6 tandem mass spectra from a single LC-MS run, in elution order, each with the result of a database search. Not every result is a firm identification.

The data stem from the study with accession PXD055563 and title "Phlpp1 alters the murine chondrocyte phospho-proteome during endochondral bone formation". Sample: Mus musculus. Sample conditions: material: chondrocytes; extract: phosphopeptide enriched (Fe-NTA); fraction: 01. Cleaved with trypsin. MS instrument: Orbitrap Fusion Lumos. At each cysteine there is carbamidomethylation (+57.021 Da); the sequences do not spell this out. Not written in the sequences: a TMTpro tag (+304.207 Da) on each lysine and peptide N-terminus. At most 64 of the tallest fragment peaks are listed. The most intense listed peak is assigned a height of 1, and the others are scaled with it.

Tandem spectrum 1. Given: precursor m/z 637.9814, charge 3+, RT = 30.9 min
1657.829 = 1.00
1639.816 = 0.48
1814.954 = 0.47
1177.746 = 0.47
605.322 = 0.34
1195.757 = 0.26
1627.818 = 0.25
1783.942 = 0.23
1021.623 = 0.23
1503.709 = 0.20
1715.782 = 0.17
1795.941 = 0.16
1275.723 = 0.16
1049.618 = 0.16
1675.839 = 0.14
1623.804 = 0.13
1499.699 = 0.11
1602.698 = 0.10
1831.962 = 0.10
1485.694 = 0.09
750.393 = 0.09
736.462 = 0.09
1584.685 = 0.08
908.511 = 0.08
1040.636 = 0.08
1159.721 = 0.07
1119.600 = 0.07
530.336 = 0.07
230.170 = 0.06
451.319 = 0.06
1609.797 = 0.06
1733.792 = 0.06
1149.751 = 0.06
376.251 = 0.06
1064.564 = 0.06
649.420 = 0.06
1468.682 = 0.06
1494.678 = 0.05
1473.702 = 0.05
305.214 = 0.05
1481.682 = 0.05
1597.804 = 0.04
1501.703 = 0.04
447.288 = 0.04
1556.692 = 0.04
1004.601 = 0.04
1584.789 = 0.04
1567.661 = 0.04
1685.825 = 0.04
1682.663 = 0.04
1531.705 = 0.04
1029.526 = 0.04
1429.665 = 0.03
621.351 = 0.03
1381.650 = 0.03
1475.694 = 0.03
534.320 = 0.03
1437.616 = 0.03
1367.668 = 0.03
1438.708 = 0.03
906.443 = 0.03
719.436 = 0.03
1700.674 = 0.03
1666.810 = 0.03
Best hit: AASSESS[Phospho]GDREK
Posterior probability: 0.50
Could also be: AASSES[Phospho]SGDREK [0.40]
These differ only in where the modification sits.
Explained peaks, taking the likeliest candidate:
1657.829 = 1.00 = ?
1639.816 = 0.48 = ?
1814.954 = 0.47 = ?
1177.746 = 0.47 = ?
605.322 = 0.34 = p-H3PO4+++
1195.757 = 0.26 = ?
1627.818 = 0.25 = ?
1783.942 = 0.23 = ?
1021.623 = 0.23 = ?
1503.709 = 0.20 = ?
1715.782 = 0.17 = ?
1795.941 = 0.16 = ?
1275.723 = 0.16 = ?
1049.618 = 0.16 = ?
1675.839 = 0.14 = ?
1623.804 = 0.13 = ?
1499.699 = 0.11 = ?
1602.698 = 0.10 = ?
1831.962 = 0.10 = ?
1485.694 = 0.09 = ?
750.393 = 0.09 = b5
736.462 = 0.09 = y3
1584.685 = 0.08 = ?
908.511 = 0.08 = y5
1040.636 = 0.08 = ?
1159.721 = 0.07 = ?
1119.600 = 0.07 = ?
530.336 = 0.07 = ?
230.170 = 0.06 = ?
451.319 = 0.06 = y1
1609.797 = 0.06 = ?
1733.792 = 0.06 = ?
1149.751 = 0.06 = ?
376.251 = 0.06 = b1
1064.564 = 0.06 = y7-H3PO4
649.420 = 0.06 = ?
1468.682 = 0.06 = ?
1494.678 = 0.05 = ?
1473.702 = 0.05 = ?
305.214 = 0.05 = intact tag
1481.682 = 0.05 = ?
1597.804 = 0.04 = ?
1501.703 = 0.04 = ?
447.288 = 0.04 = b2
1556.692 = 0.04 = ?
1004.601 = 0.04 = ?
1584.789 = 0.04 = ?
1567.661 = 0.04 = ?
1685.825 = 0.04 = ?
1682.663 = 0.04 = ?
1531.705 = 0.04 = ?
1029.526 = 0.04 = ?
1429.665 = 0.03 = ?
621.351 = 0.03 = b4
1381.650 = 0.03 = ?
1475.694 = 0.03 = ?
534.320 = 0.03 = b3
1437.616 = 0.03 = ?
1367.668 = 0.03 = y10-H3PO4
1438.708 = 0.03 = y11-H3PO4
906.443 = 0.03 = b7-H3PO4
719.436 = 0.03 = y3-NH3
1700.674 = 0.03 = ?
1666.810 = 0.03 = ?

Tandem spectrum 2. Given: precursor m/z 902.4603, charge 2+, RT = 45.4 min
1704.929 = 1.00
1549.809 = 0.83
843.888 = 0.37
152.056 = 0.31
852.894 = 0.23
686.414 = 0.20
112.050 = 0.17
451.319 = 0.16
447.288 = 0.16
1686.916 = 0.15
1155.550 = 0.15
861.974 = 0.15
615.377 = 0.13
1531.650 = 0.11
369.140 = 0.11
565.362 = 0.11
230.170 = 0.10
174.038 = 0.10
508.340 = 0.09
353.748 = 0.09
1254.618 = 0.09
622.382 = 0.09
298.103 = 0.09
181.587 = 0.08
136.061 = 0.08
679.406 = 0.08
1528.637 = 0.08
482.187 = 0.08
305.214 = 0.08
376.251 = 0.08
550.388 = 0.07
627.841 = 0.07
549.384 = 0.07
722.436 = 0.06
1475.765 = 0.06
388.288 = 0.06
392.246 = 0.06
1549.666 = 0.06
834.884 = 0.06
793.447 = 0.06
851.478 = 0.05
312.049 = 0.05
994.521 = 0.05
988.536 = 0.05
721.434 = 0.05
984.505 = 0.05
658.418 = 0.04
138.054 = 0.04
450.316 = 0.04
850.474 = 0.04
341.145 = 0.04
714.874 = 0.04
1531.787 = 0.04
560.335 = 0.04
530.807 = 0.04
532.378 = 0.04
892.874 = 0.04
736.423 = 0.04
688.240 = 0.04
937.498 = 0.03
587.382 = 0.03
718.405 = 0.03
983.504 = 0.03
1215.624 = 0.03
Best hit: SVS[Phospho]ASHEGDVK
Posterior probability: 0.60
Could also be: SVSAS[Phospho]HEGDVK [0.30]
These differ only in where the modification sits.
Explained peaks, taking the likeliest candidate:
1704.929 = 1.00 = ?
1549.809 = 0.83 = ?
843.888 = 0.37 = ?
152.056 = 0.31 = ?
852.894 = 0.23 = ?
686.414 = 0.20 = ?
112.050 = 0.17 = ?
451.319 = 0.16 = y1
447.288 = 0.16 = ?
1686.916 = 0.15 = ?
1155.550 = 0.15 = ?
861.974 = 0.15 = ?
615.377 = 0.13 = ?
1531.650 = 0.11 = ?
369.140 = 0.11 = ?
565.362 = 0.11 = ?
230.170 = 0.10 = ?
174.038 = 0.10 = ?
508.340 = 0.09 = ?
353.748 = 0.09 = ?
1254.618 = 0.09 = ?
622.382 = 0.09 = ?
298.103 = 0.09 = ?
181.587 = 0.08 = ?
136.061 = 0.08 = ?
679.406 = 0.08 = ?
1528.637 = 0.08 = ?
482.187 = 0.08 = ?
305.214 = 0.08 = intact tag
376.251 = 0.08 = ?
550.388 = 0.07 = y2
627.841 = 0.07 = ?
549.384 = 0.07 = ?
722.436 = 0.06 = y4
1475.765 = 0.06 = ?
388.288 = 0.06 = ?
392.246 = 0.06 = b1
1549.666 = 0.06 = ?
834.884 = 0.06 = ?
793.447 = 0.06 = ?
851.478 = 0.05 = y5
312.049 = 0.05 = ?
994.521 = 0.05 = ?
988.536 = 0.05 = y6
721.434 = 0.05 = ?
984.505 = 0.05 = b7-H3PO4
658.418 = 0.04 = ?
138.054 = 0.04 = ?
450.316 = 0.04 = ?
850.474 = 0.04 = ?
341.145 = 0.04 = ?
714.874 = 0.04 = ?
1531.787 = 0.04 = ?
560.335 = 0.04 = b3-H3PO4
530.807 = 0.04 = ?
532.378 = 0.04 = y2-H2O
892.874 = 0.04 = ?
736.423 = 0.04 = ?
688.240 = 0.04 = ?
937.498 = 0.03 = ?
587.382 = 0.03 = ?
718.405 = 0.03 = b5-H3PO4
983.504 = 0.03 = ?
1215.624 = 0.03 = y9-H3PO4

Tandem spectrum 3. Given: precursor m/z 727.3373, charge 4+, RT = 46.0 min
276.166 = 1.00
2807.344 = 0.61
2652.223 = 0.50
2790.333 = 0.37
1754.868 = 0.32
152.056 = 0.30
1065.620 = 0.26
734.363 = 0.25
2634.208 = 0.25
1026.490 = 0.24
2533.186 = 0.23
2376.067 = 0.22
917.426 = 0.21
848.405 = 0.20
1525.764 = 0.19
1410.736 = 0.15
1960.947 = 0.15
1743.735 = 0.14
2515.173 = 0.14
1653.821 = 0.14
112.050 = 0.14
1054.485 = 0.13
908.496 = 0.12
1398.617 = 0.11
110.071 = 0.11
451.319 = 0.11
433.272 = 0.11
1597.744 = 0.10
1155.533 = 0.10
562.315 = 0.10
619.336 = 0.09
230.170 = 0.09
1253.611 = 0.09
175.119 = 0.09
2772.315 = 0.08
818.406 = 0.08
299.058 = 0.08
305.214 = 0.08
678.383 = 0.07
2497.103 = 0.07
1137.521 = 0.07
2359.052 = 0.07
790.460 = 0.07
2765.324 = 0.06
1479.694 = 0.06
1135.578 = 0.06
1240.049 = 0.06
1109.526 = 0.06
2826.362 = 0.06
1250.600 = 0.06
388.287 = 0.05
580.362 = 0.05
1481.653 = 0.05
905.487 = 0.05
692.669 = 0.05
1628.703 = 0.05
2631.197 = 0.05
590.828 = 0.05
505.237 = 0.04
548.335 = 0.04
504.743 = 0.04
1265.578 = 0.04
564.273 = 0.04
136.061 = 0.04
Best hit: QGEDNS[Phospho]HTQDTEDLEKDTR
Posterior probability: 0.98
Could also be: none close
Mods: phosphorylation on S6
Monoisotopic mass: 2905.3224 Da
Explained peaks:
276.166 = 1.00 = y2
2807.344 = 0.61 = ?
2652.223 = 0.50 = ?
2790.333 = 0.37 = ?
1754.868 = 0.32 = y12
152.056 = 0.30 = ?
1065.620 = 0.26 = y6
734.363 = 0.25 = b4
2634.208 = 0.25 = ?
1026.490 = 0.24 = ?
2533.186 = 0.23 = b17-H3PO4
2376.067 = 0.22 = y18-H3PO4
917.426 = 0.21 = b6-H3PO4
848.405 = 0.20 = b5
1525.764 = 0.19 = y10
1410.736 = 0.15 = y9
1960.947 = 0.15 = y14-H3PO4
1743.735 = 0.14 = b13-H3PO4
2515.173 = 0.14 = ?
1653.821 = 0.14 = y11
112.050 = 0.14 = ?
1054.485 = 0.13 = b7-H3PO4
908.496 = 0.12 = ?
1398.617 = 0.11 = b10-H3PO4
110.071 = 0.11 = H immonium
451.319 = 0.11 = ?
433.272 = 0.11 = b1
1597.744 = 0.10 = ?
1155.533 = 0.10 = b8-H3PO4
562.315 = 0.10 = ?
619.336 = 0.09 = b3
230.170 = 0.09 = ?
1253.611 = 0.09 = ?
175.119 = 0.09 = y1
2772.315 = 0.08 = ?
818.406 = 0.08 = y11-H2O++
299.058 = 0.08 = ?
305.214 = 0.08 = intact tag
678.383 = 0.07 = ?
2497.103 = 0.07 = ?
1137.521 = 0.07 = ?
2359.052 = 0.07 = ?
790.460 = 0.07 = internal-DLEK
2765.324 = 0.06 = ?
1479.694 = 0.06 = ?
1135.578 = 0.06 = ?
1240.049 = 0.06 = ?
1109.526 = 0.06 = ?
2826.362 = 0.06 = ?
1250.600 = 0.06 = ?
388.287 = 0.05 = ?
580.362 = 0.05 = ?
1481.653 = 0.05 = ?
905.487 = 0.05 = ?
692.669 = 0.05 = ?
1628.703 = 0.05 = b12-H3PO4
2631.197 = 0.05 = ?
590.828 = 0.05 = y7++
505.237 = 0.04 = ?
548.335 = 0.04 = internal-KD
504.743 = 0.04 = ?
1265.578 = 0.04 = ?
564.273 = 0.04 = ?
136.061 = 0.04 = ?

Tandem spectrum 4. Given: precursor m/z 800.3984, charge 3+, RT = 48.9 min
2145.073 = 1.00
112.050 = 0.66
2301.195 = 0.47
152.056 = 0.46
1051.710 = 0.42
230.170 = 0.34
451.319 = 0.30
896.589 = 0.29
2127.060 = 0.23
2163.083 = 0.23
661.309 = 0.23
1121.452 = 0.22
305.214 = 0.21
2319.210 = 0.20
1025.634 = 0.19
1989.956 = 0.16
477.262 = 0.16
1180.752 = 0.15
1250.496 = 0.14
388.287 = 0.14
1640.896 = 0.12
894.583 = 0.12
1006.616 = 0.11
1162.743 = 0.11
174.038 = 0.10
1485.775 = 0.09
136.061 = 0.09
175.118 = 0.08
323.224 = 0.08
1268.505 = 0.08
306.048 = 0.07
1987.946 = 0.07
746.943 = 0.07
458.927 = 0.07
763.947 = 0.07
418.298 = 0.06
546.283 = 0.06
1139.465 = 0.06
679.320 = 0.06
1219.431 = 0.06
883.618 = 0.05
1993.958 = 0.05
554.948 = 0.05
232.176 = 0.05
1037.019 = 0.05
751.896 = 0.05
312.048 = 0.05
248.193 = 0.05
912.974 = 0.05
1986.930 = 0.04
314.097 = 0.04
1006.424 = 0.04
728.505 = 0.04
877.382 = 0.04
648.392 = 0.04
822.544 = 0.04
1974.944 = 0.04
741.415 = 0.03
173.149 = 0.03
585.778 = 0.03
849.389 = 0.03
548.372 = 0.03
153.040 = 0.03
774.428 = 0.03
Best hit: GDSDS[Phospho]EEDEPAKK
Posterior probability: 0.70
Could also be: GDS[Phospho]DSEEDEPAKK [0.25]
These differ only in where the modification sits.
Explained peaks, taking the likeliest candidate:
2145.073 = 1.00 = ?
112.050 = 0.66 = ?
2301.195 = 0.47 = ?
152.056 = 0.46 = ?
1051.710 = 0.42 = y4
230.170 = 0.34 = ?
451.319 = 0.30 = y1
896.589 = 0.29 = ?
2127.060 = 0.23 = ?
2163.083 = 0.23 = ?
661.309 = 0.23 = b4-H2O
1121.452 = 0.22 = b8-H3PO4
305.214 = 0.21 = intact tag
2319.210 = 0.20 = ?
1025.634 = 0.19 = ?
1989.956 = 0.16 = ?
477.262 = 0.16 = b2
1180.752 = 0.15 = y5
1250.496 = 0.14 = b9-H3PO4
388.287 = 0.14 = ?
1640.896 = 0.12 = ?
894.583 = 0.12 = ?
1006.616 = 0.11 = ?
1162.743 = 0.11 = y5-H2O
174.038 = 0.10 = ?
1485.775 = 0.09 = ?
136.061 = 0.09 = ?
175.118 = 0.08 = ?
323.224 = 0.08 = ?
1268.505 = 0.08 = ?
306.048 = 0.07 = ?
1987.946 = 0.07 = ?
746.943 = 0.07 = ?
458.927 = 0.07 = ?
763.947 = 0.07 = ?
418.298 = 0.06 = ?
546.283 = 0.06 = b3-H2O
1139.465 = 0.06 = ?
679.320 = 0.06 = b4
1219.431 = 0.06 = b8
883.618 = 0.05 = y2
1993.958 = 0.05 = ?
554.948 = 0.05 = ?
232.176 = 0.05 = ?
1037.019 = 0.05 = ?
751.896 = 0.05 = ?
312.048 = 0.05 = ?
248.193 = 0.05 = ?
912.974 = 0.05 = y11-H3PO4++
1986.930 = 0.04 = ?
314.097 = 0.04 = ?
1006.424 = 0.04 = b7-H3PO4
728.505 = 0.04 = ?
877.382 = 0.04 = b6-H3PO4
648.392 = 0.04 = y6++
822.544 = 0.04 = ?
1974.944 = 0.04 = ?
741.415 = 0.03 = ?
173.149 = 0.03 = ?
585.778 = 0.03 = ?
849.389 = 0.03 = ?
548.372 = 0.03 = ?
153.040 = 0.03 = ?
774.428 = 0.03 = ?

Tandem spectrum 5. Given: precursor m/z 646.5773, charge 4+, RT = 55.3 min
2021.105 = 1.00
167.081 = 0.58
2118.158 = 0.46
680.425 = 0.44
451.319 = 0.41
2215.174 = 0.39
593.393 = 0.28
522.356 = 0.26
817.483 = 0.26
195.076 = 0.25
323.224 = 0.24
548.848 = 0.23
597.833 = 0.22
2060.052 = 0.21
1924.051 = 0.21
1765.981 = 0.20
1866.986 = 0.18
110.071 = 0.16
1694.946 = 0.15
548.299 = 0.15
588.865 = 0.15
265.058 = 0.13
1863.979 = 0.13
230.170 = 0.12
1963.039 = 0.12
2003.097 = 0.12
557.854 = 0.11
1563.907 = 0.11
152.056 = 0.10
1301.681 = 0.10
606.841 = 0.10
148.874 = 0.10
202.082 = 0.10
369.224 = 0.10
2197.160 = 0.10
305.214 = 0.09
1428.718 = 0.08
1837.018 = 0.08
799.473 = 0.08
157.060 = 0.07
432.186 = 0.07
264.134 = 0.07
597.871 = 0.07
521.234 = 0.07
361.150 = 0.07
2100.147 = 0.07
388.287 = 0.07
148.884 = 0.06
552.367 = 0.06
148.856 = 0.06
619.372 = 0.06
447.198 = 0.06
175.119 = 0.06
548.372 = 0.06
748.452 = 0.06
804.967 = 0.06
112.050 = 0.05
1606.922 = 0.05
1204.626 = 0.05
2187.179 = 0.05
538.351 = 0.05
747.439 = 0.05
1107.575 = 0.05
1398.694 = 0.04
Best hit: SNPS[Phospho]PPSAAMGSAVQHSAAK
Posterior probability: 0.65
Could also be: S[Phospho]NPSPPSAAMGSAVQHSAAK [0.15]; SNPSPPS[Phospho]AAMGSAVQHSAAK [0.05]
These differ only in where the modification sits.
Explained peaks, taking the likeliest candidate:
2021.105 = 1.00 = ?
167.081 = 0.58 = ?
2118.158 = 0.46 = ?
680.425 = 0.44 = y4
451.319 = 0.41 = y1
2215.174 = 0.39 = ?
593.393 = 0.28 = y3
522.356 = 0.26 = y2
817.483 = 0.26 = y5
195.076 = 0.25 = ?
323.224 = 0.24 = ?
548.848 = 0.23 = ?
597.833 = 0.22 = ?
2060.052 = 0.21 = ?
1924.051 = 0.21 = ?
1765.981 = 0.20 = ?
1866.986 = 0.18 = ?
110.071 = 0.16 = H immonium
1694.946 = 0.15 = ?
548.299 = 0.15 = ?
588.865 = 0.15 = ?
265.058 = 0.13 = ?
1863.979 = 0.13 = ?
230.170 = 0.12 = ?
1963.039 = 0.12 = ?
2003.097 = 0.12 = ?
557.854 = 0.11 = ?
1563.907 = 0.11 = ?
152.056 = 0.10 = ?
1301.681 = 0.10 = ?
606.841 = 0.10 = ?
148.874 = 0.10 = ?
202.082 = 0.10 = ?
369.224 = 0.10 = ?
2197.160 = 0.10 = ?
305.214 = 0.09 = intact tag
1428.718 = 0.08 = ?
1837.018 = 0.08 = ?
799.473 = 0.08 = y5-H2O
157.060 = 0.07 = ?
432.186 = 0.07 = ?
264.134 = 0.07 = ?
597.871 = 0.07 = ?
521.234 = 0.07 = ?
361.150 = 0.07 = ?
2100.147 = 0.07 = ?
388.287 = 0.07 = ?
148.884 = 0.06 = ?
552.367 = 0.06 = ?
148.856 = 0.06 = ?
619.372 = 0.06 = ?
447.198 = 0.06 = ?
175.119 = 0.06 = ?
548.372 = 0.06 = ?
748.452 = 0.06 = ?
804.967 = 0.06 = ?
112.050 = 0.05 = ?
1606.922 = 0.05 = ?
1204.626 = 0.05 = ?
2187.179 = 0.05 = ?
538.351 = 0.05 = ?
747.439 = 0.05 = ?
1107.575 = 0.05 = ?
1398.694 = 0.04 = ?

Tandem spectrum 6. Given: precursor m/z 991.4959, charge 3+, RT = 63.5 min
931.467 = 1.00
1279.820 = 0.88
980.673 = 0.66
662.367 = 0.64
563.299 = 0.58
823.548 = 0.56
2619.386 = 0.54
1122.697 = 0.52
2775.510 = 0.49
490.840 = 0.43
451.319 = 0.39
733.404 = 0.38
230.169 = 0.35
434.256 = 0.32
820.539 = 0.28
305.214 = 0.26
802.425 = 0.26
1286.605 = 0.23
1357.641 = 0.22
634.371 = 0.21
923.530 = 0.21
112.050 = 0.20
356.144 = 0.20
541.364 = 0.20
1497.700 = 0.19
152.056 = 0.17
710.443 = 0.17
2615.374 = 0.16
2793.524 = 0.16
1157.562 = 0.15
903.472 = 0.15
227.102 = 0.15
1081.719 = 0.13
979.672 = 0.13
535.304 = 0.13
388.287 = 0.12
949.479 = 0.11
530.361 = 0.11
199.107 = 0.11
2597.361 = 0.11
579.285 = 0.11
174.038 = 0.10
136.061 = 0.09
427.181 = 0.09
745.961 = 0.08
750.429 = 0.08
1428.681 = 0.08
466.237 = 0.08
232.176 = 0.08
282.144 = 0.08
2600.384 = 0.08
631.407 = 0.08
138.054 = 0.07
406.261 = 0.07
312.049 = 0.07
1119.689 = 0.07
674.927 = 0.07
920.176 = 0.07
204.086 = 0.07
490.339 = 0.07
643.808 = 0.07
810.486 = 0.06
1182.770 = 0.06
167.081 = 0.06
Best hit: EEVAS[Phospho]EPEEAAS[Phospho]PTTPKK
Posterior probability: 0.99
Could also be: none close
Mods: phosphorylation on S5 and phosphorylation on S12
Monoisotopic mass: 2971.4650 Da
Explained peaks:
931.467 = 1.00 = b6-H3PO4
1279.820 = 0.88 = y6
980.673 = 0.66 = y3
662.367 = 0.64 = b3
563.299 = 0.58 = b2
823.548 = 0.56 = ?
2619.386 = 0.54 = ?
1122.697 = 0.52 = ?
2775.510 = 0.49 = ?
490.840 = 0.43 = y3++
451.319 = 0.39 = y1
733.404 = 0.38 = b4
230.169 = 0.35 = ?
434.256 = 0.32 = b1
820.539 = 0.28 = ?
305.214 = 0.26 = intact tag
802.425 = 0.26 = b5-H3PO4
1286.605 = 0.23 = b9-H3PO4
1357.641 = 0.22 = b10-H3PO4
634.371 = 0.21 = a3
923.530 = 0.21 = y12-H3PO4++
112.050 = 0.20 = ?
356.144 = 0.20 = internal-EPE
541.364 = 0.20 = y4++
1497.700 = 0.19 = ?
152.056 = 0.17 = ?
710.443 = 0.17 = y8-H3PO4++
2615.374 = 0.16 = ?
2793.524 = 0.16 = ?
1157.562 = 0.15 = b8-H3PO4
903.472 = 0.15 = ?
227.102 = 0.15 = internal-EP
1081.719 = 0.13 = y4
979.672 = 0.13 = ?
535.304 = 0.13 = a2
388.287 = 0.12 = ?
949.479 = 0.11 = ?
530.361 = 0.11 = internal-PK
199.107 = 0.11 = internal-PT
2597.361 = 0.11 = ?
579.285 = 0.11 = ?
174.038 = 0.10 = ?
136.061 = 0.09 = ?
427.181 = 0.09 = internal-PEEA
745.961 = 0.08 = y9-H3PO4++
750.429 = 0.08 = y8-H2O++
1428.681 = 0.08 = b11-H3PO4
466.237 = 0.08 = ?
232.176 = 0.08 = ?
282.144 = 0.08 = ?
2600.384 = 0.08 = ?
631.407 = 0.08 = y6-H2O++
138.054 = 0.07 = ?
406.261 = 0.07 = a1
312.049 = 0.07 = ?
1119.689 = 0.07 = ?
674.927 = 0.07 = y7-H3PO4++
920.176 = 0.07 = ?
204.086 = 0.07 = ?
490.339 = 0.07 = ?
643.808 = 0.07 = ?
810.486 = 0.06 = y10-H3PO4++
1182.770 = 0.06 = y5
167.081 = 0.06 = ?